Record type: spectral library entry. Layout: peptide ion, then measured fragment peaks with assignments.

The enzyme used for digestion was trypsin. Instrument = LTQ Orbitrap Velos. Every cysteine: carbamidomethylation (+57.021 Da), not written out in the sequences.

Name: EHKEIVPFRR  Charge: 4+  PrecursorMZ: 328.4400
102.055(45) [a1]
110.071(48) [imm. H]
112.087(24) [imm. R-NH3]
120.080(27) [imm. F]
129.102(43)
175.118(98) [y1]
185.164(22)
189.100(22) [b3-H2O(2+)]
192.452(19) [y4(3+)]
197.128(16) [int VP]
215.138(13)
221.103(88)
230.618(14)
235.611(26)
239.624(57)
240.650(15)
244.615(15)
249.097(129) [b2-H2O]
253.621(35) [b4-H2O(2+)]
258.158(12)
266.125(23)
267.109(22) [b2]
279.659(86) [y4-NH3(2+)]
287.161(35)
288.173(1000) [y4(2+)]
290.185(19)
296.165(201)
296.427(18)
305.171(24)
310.162(20) [b5-H2O(2+)]
319.432(184)
319.683(117)
323.190(46)
323.935(689) [parent-H2O(4+)]
324.186(499) [parent-H2O(4+) 13C]
336.693(23)
336.874(15)
337.184(14)
337.708(277) [y5(2+)]
343.205(55)
345.699(108)
345.976(31)
346.973(22)
348.881(48) [y8(3+)]
354.704(20)
377.193(45) [b3-H2O]
394.249(107) [y6(2+)]
394.567(88) [y9(3+)]
399.243(23)
401.227(27) [int PFR]
419.237(40)
449.767(42) [y7-H2O(2+)]
458.771(120) [y7(2+)]
461.259(38) [y3-NH3]
478.288(19) [y3]
488.225(22)
506.235(87) [b4-H2O]
522.817(30) [y8(2+)]
524.245(27) [b4]
558.314(43) [y4-NH3]
560.277(14)
575.340(40) [y4]
605.297(12)
619.317(56) [b5-H2O]
Match confidence: 99%

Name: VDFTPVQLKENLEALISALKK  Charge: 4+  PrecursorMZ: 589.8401
107.465(90)
111.080(139)
120.080(761) [imm. F]
129.102(502) [y1-H2O]
142.686(90)
169.096(246)
169.133(375) [int PV-CO]
176.107(176)
177.203(102)
187.107(602) [a2]
197.128(140) [int PV]
215.102(634) [b2]
217.306(87)
221.126(326) [int FT-CO]
235.106(412) [int DF-CO]
242.185(104) [int LK]
249.122(181) [int FT]
263.102(298) [int DF]
275.206(101) [y2]
278.335(103)
325.187(152) [int PVQ]
326.145(116)
329.113(101)
344.662(95)
363.964(87)
364.145(165)
374.816(93)
387.673(104)
447.764(159)
486.295(191) [y13(3+)]
512.298(120)
514.168(106)
525.977(90)
534.018(89)
546.360(587) [y5]
547.807(123)
554.115(92)
561.794(169)
561.965(97)
576.829(122)
618.353(133)
632.046(329) [y17(3+)]
659.440(463) [y6]
666.071(183)
728.937(146) [y13(2+)]
741.378(93)
772.528(211) [y7]
785.481(152) [y14(2+)]
798.068(101)
809.453(133)
840.993(254) [y15-NH3(2+)]
843.563(397) [y8]
844.588(110)
849.510(212) [y15(2+)]
899.043(205) [y16(2+)]
947.569(698) [y17(2+)]
948.065(1000) [y17(2+) 13C]
972.607(195) [y9]
1221.604(85)
1294.278(89)
1328.775(151) [y12]
1430.795(85)
1457.867(101)
1767.346(115)
Match confidence: 99%

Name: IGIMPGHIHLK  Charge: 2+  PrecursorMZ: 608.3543
104.052(293) [imm. M]
110.071(1000) [imm. H]
111.073(59) [imm. H 13C]
113.107(103)
114.110(133)
115.107(119)
116.911(60)
117.114(126)
119.114(79)
120.080(194)
120.175(57)
121.121(137)
125.351(58)
126.750(58)
129.102(302) [y1-H2O]
130.085(175) [y1-NH3]
136.075(168)
138.065(115)
143.118(219) [a2]
147.113(260) [y1]
171.112(490) [b2]
175.119(157)
178.134(67)
184.362(59)
195.087(120)
217.135(105)
223.154(537)
234.123(82)
239.174(75)
251.149(852)
260.196(196) [y2]
264.145(78)
269.160(89)
284.195(232) [b3]
292.139(842) [int PGH]
300.947(60)
302.146(68)
308.172(101) [int GHI]
336.163(101)
364.234(99) [int IHL]
370.197(130)
377.228(267)
392.231(63)
395.184(79)
397.254(455) [y3]
405.223(455) [int PGHI]
406.221(129)
412.159(80)
423.178(80) [int MPGH]
445.239(69)
508.267(83)
510.340(121) [y4]
514.285(320)
517.492(66)
536.263(126)
542.282(396) [int PGHIH]
627.362(92)
628.438(59)
647.351(69)
655.371(116)
704.424(112) [y6]
801.471(165) [y7]
904.713(57)
1179.005(61)
Match confidence: 99%

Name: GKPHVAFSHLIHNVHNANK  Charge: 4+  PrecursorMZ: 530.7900
110.071(298) [imm. H]
120.081(92) [imm. F]
129.102(1000) [y1-H2O]
130.087(71) [y1-NH3]
132.318(61)
136.075(91)
147.113(64) [y1]
174.475(51)
175.118(58)
176.486(52)
183.109(57)
186.123(250) [b2]
189.640(50)
207.124(79)
216.683(54)
227.995(56)
235.119(263)
246.876(51)
418.596(52)
433.050(65)
446.234(92) [y4]
453.888(85)
454.232(153)
467.233(128) [y8(2+)]
470.633(65)
478.577(65)
480.504(77)
480.793(201)
481.241(73)
481.808(71)
482.256(89)
484.507(410) [y17(4+)]
484.756(417) [y17(4+) 13C]
496.227(87)
497.271(145)
497.983(201)
498.659(55)
523.776(119) [y9(2+)]
523.935(583)
524.264(785)
535.619(68)
567.633(72) [y15(3+)]
567.976(56)
580.326(113) [y10(2+)]
580.814(68)
583.294(113) [y5]
591.922(56)
597.307(96)
612.310(136)
613.320(225) [y16(3+)]
613.657(323) [y16(3+) 13C]
639.675(52)
640.000(82)
645.673(489) [y17(3+)]
649.356(85)
661.234(53)
662.862(93) [b12(2+)]
680.840(190)
692.367(82) [y12(2+)]
765.897(70) [y13(2+)]
801.418(136) [y14(2+)]
850.953(162) [y15(2+)]
1290.894(57)
1681.164(55)
Match confidence: 90%

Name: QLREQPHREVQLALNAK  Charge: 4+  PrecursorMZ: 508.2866
110.071(177) [imm. H]
120.080(106)
129.102(638) [y1-H2O]
130.086(152) [y1-NH3]
131.096(242)
147.112(203) [y1]
173.128(142)
175.119(98)
218.149(155) [y2]
228.134(76) [int VQ]
299.172(83) [int ALN]
315.165(58) [y3-NH3]
332.194(158) [y3]
386.534(66)
445.275(210) [y4]
452.907(102)
458.584(103)
458.765(119)
458.917(123)
459.255(1000)
461.918(57)
462.242(298)
467.914(181) [b11(3+)]
499.522(143)
499.774(193)
503.782(159) [parent-H2O(4+)]
504.032(337) [parent-NH3(4+)]
504.279(246) [parent-NH3(4+) 13C]
516.314(330) [y5]
523.955(60)
527.293(81) [b4]
587.807(91) [b9(2+)]
598.976(117)
623.339(115)
628.829(147) [b10-NH3(2+)]
629.406(92) [y6]
632.661(64)
635.017(82)
635.990(67)
637.339(158) [b10(2+)]
655.347(91) [b5]
687.375(68)
688.394(75) [y12(2+)]
690.882(56)
691.874(68)
692.369(72) [b11-H2O(2+)]
692.858(222) [b11-NH3(2+)]
693.875(64)
701.370(421) [b11(2+)]
716.374(68)
740.417(87) [y7-NH3]
740.905(65)
741.410(115)
743.910(67) [y13-NH3(2+)]
749.400(80) [b12-NH3(2+)]
757.906(88) [b12(2+)]
758.415(99)
784.426(89) [b13-H2O(2+)]
784.917(147) [b13-NH3(2+)]
793.424(123) [b13(2+)]
815.449(84)
815.930(72)
849.975(81) [b14(2+)]
865.970(60)
Match confidence: 99%